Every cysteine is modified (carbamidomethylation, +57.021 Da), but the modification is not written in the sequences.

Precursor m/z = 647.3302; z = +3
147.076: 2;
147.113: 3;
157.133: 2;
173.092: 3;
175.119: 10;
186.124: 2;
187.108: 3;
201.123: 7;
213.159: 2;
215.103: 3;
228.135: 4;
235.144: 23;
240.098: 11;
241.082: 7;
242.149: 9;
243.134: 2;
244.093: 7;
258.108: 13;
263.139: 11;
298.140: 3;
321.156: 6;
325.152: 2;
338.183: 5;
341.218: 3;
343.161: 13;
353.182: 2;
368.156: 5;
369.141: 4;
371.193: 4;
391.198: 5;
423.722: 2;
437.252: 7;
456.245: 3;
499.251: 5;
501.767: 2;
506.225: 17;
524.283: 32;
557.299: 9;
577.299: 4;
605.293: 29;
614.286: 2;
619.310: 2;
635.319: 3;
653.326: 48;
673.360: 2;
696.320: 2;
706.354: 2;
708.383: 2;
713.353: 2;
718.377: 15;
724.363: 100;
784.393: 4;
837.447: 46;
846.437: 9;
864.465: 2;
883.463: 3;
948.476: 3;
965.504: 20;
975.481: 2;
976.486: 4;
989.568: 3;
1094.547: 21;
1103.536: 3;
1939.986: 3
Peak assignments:
y1 +R: 175.12
y2 +Y: 338.18
y3 +V: 437.25
y4 +S: 524.28
y5 +E: 653.33
y6 +A: 724.36
y7 +L: 837.45
y8 +Q: 965.50
y9 +E: 1094.55
b2 +YV: 263.14
b3 +Q: 391.20
b4 +D: 506.23
b5 +V: 605.29
b6 +L: 718.38
b7 +Q: 846.44
b8 +E: 975.48
b9 +Q: 1103.54
y2-NH3: 321.16
y5-H2O: 635.32
y6-H2O: 706.35
y8-NH3: 948.48
a2: 235.14
a5: 577.30
precursor: 1939.99
internal SV: 187.11
internal VL: 213.16
internal DV: 215.10
internal VQ: 228.14
internal QE-H2O: 240.10
internal LQ: 242.15
internal QD: 244.09
internal QE: 258.11
internal VLQ: 341.22
internal VQD: 343.16
internal LQE-H2O: 353.18
internal LQE: 371.19
internal QDVL: 456.25
internal LQEQ: 499.25
Peptide call: YVQDVLQEQLAESVYR (very high)
Modified residues: none
Chemical formula: C86H134N22O29
Cleavages seen: 14 of 15
Protein's organism: Mus musculus
Residues whose order the peaks leave open: Y1-V2

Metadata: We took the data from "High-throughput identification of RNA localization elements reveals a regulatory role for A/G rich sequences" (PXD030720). The sample originates from Mus musculus. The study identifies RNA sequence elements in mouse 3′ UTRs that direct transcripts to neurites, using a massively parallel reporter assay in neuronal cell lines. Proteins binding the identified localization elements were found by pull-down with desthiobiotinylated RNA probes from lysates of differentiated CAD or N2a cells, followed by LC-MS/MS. Recorded for this sample: material: RNA pull-down eluate from differentiated neuronal cell lysate; extract: desthiobiotinylated RNA affinity purification. Protease for the digest: trypsin. The instrument in this experiment was Q Exactive HF. The peak lists were processed by MaxQuant, which moves fragments of known charge to their 1+ m/z.